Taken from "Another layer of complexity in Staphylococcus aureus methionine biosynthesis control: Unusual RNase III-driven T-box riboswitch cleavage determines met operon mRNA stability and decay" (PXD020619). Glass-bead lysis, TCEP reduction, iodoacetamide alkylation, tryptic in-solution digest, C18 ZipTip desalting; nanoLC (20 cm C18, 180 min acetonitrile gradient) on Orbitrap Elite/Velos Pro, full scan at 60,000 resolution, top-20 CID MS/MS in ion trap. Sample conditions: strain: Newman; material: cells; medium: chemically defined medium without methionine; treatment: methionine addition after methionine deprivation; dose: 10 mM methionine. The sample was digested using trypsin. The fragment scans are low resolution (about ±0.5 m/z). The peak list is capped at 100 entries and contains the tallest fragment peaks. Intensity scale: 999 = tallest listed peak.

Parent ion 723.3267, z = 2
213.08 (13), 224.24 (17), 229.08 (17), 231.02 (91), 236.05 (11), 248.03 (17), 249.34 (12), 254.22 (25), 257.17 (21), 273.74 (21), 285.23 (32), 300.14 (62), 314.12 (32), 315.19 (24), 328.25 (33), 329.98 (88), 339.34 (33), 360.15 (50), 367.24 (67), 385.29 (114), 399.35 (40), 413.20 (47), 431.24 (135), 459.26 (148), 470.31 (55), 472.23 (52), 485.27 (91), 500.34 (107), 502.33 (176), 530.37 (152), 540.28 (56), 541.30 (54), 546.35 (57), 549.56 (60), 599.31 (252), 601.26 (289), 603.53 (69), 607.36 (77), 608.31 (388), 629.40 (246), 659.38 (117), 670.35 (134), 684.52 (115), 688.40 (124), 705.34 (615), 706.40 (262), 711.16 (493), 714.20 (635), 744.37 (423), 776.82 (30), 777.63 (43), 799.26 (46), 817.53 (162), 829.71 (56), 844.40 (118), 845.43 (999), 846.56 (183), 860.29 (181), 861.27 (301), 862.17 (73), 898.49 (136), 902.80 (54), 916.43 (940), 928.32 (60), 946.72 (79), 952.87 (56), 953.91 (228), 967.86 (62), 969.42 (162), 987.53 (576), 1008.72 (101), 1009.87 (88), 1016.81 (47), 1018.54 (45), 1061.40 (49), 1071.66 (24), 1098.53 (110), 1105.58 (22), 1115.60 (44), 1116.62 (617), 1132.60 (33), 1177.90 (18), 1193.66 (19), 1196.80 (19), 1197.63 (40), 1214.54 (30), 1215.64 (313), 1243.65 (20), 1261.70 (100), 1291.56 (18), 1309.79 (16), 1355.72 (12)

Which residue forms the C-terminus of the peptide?
Arginine (R)

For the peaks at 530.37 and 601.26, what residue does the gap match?
The gap comes to 70.89. The residue that fits is alanine (A), residue mass 71.04.

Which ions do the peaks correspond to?
314.12 = y2 | 385.29 = y3 | 500.34 = y4 | 629.40 = y5 | 744.37 = y6 | 845.43 = y7 | 916.43 = y8 | 987.53 = y9 | 1116.62 = y10 | 1215.64 = y11 | 608.31 = y11++ | 459.26 = b4 | 530.37 = b5 | 601.26 = b6 | 817.53 = b8 | 1061.40 = b10 | 1132.60 = b11 | 1261.70 = b12 | 367.24 = y3-H2O | 898.49 = y8-H2O | 969.42 = y9-H2O | 485.27 = y9-H2O++ | 1098.53 = y10-H2O | 1197.63 = y11-H2O | 599.31 = y11-H2O++ | 684.52 = b7-H2O | 1115.60 = b11-NH3 | 1243.65 = b12-H2O | 431.24 = a4 | 502.33 = a5 | 714.20 = p-H2O++ | 846.56 = y7 iso1

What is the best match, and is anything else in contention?
VMVEAATDEDAER(+10)
Probability correct: 99%
Other possibilities: none

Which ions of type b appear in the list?
b4, b5, b6, b8, b10, b11 and b12.

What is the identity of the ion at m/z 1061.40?
Ion: b10. m/z: 1061.40. Corresponds to the first 10 residues (VMVEAATDED), charge 1+.

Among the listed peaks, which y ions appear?
y2, y3, y4, y5, y6, y7, y8, y9, y10 and y11.